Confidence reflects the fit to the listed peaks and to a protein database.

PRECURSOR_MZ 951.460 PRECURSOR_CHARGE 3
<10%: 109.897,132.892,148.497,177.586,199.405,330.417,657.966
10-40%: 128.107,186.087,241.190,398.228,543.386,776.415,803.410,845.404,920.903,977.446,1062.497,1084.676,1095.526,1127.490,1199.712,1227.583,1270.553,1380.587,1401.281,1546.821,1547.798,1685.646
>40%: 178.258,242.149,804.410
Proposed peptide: GQLTTVEGLLSEMIDDLSQDQEM[+15.9949]RK
ID confidence: 0.50
Other possibilities: GQLTTVEGLLSEM[+15.9949]IDDLSQDQEMRK, probability 0.10
The doubt is over which residue is modified.
Precursor neutral mass: 2851.358 Da
Peak annotations for the leading candidate:
b2: 186.087
y15 2+: 920.903
y18 2+: 1062.497
y16 2+: 977.446

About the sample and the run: Experimental condition: organism: Saccharomyces cerevisiae. Enzyme: trypsin. Ions fragmented via HCD.